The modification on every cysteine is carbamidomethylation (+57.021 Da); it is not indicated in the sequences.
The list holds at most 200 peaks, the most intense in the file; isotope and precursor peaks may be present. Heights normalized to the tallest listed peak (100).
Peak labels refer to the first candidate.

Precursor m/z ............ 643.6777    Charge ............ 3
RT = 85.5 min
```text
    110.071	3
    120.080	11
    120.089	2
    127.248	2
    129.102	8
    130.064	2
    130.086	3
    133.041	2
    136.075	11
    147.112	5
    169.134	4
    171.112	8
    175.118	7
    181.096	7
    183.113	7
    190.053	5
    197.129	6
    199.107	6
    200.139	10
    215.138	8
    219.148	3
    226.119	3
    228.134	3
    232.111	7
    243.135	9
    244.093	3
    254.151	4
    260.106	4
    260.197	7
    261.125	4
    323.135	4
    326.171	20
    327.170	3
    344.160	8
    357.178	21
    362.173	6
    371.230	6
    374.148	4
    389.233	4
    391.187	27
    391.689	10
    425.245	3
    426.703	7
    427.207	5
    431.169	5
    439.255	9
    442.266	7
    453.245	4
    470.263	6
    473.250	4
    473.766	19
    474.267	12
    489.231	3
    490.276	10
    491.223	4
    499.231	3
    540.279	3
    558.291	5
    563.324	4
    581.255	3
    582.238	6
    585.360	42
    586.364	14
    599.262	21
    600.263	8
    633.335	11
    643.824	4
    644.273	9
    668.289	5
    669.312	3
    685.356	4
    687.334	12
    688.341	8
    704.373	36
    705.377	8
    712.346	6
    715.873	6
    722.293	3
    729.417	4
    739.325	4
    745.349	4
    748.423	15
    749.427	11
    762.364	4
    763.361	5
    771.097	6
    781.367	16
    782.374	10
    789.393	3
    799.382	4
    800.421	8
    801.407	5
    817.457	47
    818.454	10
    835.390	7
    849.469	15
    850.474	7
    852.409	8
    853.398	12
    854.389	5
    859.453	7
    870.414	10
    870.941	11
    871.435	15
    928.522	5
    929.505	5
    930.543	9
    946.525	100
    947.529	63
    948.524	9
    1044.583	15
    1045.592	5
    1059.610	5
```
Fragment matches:
129.102	y1-H2O
130.086	y1-NH3
133.041	a1
136.075	imm(Y)
147.112	y1
169.134	PV-CO internal
171.112	PT-CO internal
181.096	PT-H2O internal
197.129	PV internal
199.107	PT internal
215.138	EI-CO internal
226.119	GPA internal
232.111	a2
243.135	EI internal
260.106	b2
260.197	y2
261.125	YP internal
326.171	PVE internal
344.160	PTY-H2O internal
362.173	PTY internal
371.230	y3-H2O
374.148	b3
425.245	y7++
431.169	b4
439.255	PVEI internal
473.766	y8++
474.267	y8++ 13C
489.231	YPVE internal
558.291	PTYPV internal
581.255	b6-H2O
582.238	b6-NH3
585.360	y5
586.364	y5 13C
599.262	b6
600.263	b6 13C
687.334	PTYPVE internal
688.341	PTYPVE internal 13C
712.346	b7
748.423	y6
749.427	y6 13C
781.367	b8-H2O
782.374	b8-H2O 13C
799.382	b8
849.469	y7
850.474	y7 13C
852.409	b9-H2O
870.414	b9
928.522	y8-H2O
929.505	y8-NH3
946.525	y8
947.529	y8 13C
948.524	y8 13C2
1059.610	y9
Shortlist:
- CVNGPALSAIPTYPVEIK	0.99
Mass error: +1.8 ppm; Share of listed intensity explained: 57%; Source protein: Pyridine nucleotide-disulfide oxidoreductase domain-containing protein (TGME49_207620, A0A125YZL8); Residues: 187-204

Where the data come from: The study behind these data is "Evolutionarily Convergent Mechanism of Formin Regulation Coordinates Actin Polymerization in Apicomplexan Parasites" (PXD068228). This one is from Toxoplasma gondii ME49. The sample: strain: ME49; extract: in-gel tryptic digest. Enzymatic digestion was performed using trypsin. The instrument in this experiment was Orbitrap Eclipse.